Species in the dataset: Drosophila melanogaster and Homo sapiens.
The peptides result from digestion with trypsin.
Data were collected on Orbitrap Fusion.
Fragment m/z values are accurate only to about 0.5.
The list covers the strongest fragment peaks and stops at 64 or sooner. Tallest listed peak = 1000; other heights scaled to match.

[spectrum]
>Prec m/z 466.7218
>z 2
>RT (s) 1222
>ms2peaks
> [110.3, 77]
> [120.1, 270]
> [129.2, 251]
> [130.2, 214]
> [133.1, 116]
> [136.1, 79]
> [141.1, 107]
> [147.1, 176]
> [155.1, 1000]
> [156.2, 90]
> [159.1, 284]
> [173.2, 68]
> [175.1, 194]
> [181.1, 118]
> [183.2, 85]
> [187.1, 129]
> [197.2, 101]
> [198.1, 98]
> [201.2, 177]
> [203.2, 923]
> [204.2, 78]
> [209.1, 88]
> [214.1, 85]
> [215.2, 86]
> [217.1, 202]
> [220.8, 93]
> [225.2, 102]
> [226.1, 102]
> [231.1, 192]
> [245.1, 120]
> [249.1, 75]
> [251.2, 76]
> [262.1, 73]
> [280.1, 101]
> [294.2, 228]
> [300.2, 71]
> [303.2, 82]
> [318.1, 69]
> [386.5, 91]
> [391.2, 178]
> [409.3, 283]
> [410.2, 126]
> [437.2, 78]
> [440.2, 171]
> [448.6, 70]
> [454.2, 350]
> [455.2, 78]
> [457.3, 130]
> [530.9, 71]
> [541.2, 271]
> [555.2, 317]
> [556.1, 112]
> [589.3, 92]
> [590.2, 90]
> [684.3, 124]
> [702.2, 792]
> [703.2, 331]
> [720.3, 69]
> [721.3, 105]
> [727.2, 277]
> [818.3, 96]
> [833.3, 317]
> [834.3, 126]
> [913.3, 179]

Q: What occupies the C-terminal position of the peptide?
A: Lysine (K)

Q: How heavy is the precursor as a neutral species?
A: From (m/z − 1.00728) × 2 we get 931.429 Da.

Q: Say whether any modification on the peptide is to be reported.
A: Yes. To be listed: carbamidomethylation on C5.

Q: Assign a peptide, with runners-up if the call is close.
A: VMFTC[Carbamidomethyl]FK
Estimated probability: 0.99

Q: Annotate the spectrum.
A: 120.1 is imm. F, 129.2 is y1-H2O+, 147.1 is y1+, 203.2 is a2+, 231.1 is b2+, 294.2 is y2+, 437.2 is y3-NH3+, 454.2 is y3+, 455.2 is y3+ isotope, 555.2 is y4+, 556.1 is y4+ isotope, 684.3 is y5-H2O+, 702.2 is y5+, 703.2 is y5+ isotope, 833.3 is y6+, 834.3 is y6+ isotope

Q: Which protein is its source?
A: DNA topoisomerase 2 (Top2, P15348, Drosophila melanogaster), residues 709 to 715.

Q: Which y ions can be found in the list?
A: y1, y2, y3, y4, y5 and y6.

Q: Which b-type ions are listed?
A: b2.

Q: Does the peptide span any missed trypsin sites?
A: Zero missed sites.